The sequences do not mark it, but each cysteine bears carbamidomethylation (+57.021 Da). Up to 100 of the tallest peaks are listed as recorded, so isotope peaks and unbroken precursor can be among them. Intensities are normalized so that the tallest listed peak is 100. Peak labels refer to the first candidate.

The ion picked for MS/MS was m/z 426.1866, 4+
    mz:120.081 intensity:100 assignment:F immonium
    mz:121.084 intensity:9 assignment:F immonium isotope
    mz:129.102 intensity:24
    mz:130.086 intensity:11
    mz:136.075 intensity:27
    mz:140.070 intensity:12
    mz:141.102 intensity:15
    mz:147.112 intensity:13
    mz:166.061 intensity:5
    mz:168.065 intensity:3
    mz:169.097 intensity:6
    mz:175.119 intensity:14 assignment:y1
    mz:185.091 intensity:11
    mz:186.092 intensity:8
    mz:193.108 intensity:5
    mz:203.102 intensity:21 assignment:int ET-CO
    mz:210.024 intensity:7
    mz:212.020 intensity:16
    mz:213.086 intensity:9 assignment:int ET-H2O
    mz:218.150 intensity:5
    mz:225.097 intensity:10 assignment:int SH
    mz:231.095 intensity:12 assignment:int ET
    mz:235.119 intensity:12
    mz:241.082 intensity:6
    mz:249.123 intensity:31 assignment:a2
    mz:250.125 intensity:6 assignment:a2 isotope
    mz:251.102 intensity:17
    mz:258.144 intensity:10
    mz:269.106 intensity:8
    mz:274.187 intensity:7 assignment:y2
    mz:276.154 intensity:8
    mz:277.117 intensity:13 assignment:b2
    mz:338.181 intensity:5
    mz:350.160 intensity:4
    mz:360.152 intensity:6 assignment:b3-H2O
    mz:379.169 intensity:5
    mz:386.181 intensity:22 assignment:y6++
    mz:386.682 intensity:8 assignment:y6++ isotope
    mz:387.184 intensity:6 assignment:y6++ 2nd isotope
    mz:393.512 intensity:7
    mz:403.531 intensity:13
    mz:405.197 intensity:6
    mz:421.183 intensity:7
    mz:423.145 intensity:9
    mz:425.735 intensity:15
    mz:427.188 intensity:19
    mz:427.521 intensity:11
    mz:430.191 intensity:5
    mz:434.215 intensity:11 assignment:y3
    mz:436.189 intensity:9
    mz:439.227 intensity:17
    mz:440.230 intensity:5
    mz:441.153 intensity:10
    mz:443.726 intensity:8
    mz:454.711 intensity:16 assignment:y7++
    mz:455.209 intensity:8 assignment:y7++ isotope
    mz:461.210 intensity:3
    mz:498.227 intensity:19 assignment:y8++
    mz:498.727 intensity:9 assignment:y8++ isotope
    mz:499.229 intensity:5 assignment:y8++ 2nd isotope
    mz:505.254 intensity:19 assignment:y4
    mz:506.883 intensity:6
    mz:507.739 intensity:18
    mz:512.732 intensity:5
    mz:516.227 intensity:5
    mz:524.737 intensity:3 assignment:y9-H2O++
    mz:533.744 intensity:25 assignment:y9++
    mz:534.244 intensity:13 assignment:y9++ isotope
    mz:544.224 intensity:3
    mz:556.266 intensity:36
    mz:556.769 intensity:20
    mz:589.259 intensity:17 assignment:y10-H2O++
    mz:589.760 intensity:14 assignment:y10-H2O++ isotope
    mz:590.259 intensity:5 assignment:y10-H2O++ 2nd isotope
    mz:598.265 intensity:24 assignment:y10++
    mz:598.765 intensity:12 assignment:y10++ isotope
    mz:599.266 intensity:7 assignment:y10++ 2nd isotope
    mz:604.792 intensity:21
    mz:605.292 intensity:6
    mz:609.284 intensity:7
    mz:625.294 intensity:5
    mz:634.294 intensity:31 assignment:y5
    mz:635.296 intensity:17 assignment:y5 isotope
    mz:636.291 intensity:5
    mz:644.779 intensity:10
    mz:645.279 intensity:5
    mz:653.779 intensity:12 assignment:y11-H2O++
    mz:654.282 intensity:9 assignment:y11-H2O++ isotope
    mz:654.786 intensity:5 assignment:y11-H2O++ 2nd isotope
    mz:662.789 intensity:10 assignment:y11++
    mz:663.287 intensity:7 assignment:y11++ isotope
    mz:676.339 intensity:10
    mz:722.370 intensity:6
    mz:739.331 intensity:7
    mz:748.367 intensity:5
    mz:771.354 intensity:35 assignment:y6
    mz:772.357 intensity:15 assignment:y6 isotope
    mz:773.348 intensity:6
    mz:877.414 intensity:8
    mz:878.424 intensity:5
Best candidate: FETEEASHHEACVR (prob. 0.99)
Elemental formula: C70H104N22O26S | Matched intensity: 52% | Organism: Homo sapiens | Order taken from the database: F1-E2

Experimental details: Taxon: Homo sapiens. Conditions of this sample: strain: K562; treatment: none (nuclear proteome); extract: nuclear extract, FASP digest; method: label-free, SAX fractionation; fraction: SAX pH 6. MS/MS fragmentation: HCD.